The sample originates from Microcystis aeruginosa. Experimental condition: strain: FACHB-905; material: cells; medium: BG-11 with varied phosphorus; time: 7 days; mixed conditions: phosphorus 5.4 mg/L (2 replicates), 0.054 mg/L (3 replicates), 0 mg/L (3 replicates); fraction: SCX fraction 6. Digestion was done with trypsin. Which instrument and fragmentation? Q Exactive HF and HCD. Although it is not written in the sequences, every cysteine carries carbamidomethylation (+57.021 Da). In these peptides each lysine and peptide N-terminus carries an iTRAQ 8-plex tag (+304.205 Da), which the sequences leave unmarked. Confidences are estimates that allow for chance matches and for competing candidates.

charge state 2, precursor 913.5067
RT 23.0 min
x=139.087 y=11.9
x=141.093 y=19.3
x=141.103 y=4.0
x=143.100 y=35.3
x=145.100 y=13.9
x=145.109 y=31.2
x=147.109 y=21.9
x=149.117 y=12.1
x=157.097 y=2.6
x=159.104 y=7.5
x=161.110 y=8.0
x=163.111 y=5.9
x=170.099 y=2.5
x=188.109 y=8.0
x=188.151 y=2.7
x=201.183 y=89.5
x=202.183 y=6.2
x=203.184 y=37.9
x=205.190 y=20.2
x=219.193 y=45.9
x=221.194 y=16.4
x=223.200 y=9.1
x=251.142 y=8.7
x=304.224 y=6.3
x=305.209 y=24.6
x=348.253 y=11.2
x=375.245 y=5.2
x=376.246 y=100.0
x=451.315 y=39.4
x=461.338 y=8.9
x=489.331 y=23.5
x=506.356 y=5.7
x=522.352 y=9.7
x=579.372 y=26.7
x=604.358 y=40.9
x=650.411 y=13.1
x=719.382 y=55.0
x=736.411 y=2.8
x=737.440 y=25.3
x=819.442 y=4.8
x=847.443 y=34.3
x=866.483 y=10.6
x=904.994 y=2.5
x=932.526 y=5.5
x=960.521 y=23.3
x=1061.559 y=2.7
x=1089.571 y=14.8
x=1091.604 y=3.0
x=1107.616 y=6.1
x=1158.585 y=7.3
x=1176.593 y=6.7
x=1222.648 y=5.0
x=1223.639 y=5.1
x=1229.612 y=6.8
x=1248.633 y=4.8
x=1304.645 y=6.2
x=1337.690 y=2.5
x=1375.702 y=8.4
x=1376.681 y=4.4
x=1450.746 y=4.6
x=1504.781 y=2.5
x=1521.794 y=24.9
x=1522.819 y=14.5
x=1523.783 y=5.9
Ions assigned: 451.315 y1 +K | 522.352 y2 +A | 579.372 y3 +G | 650.411 y4 +A | 737.440 y5 +S | 866.483 y6 +E | 1107.616 y8 +QL | 1222.648 y9 +D | 1337.690 y10 +D | 1450.746 y11 +L | 376.246 b1 +A | 489.331 b2 +L | 604.358 b3 +D | 719.382 b4 +D | 847.443 b5 +Q | 960.521 b6 +L | 1089.571 b7 +E | 1176.593 b8 +S | 1304.645 b10 +AG | 1375.702 b11 +A | 1158.585 b8-H2O | 1229.612 b9-H2O | 348.253 a1 | 461.338 a2 | 819.442 a5 | 932.526 a6 | 904.994 prec-NH3^2+ | 305.209 cleaved tag
Sequence: ALDDQLESAGAK (confidence 99%)
Modified residues: only the fixed ones
Formula: C64[13C]14H132N20[15N]2O27
Theoretical neutral mass: 1825.0043 Da
Mass error: -3.0 ppm
Explained intensity: 51%
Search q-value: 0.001
Protein match: VWFA domain-containing protein (MAE_06250, B0JPD6)
Position in protein: 163-174
Species: Microcystis aeruginosa
Stretches of unproven order: none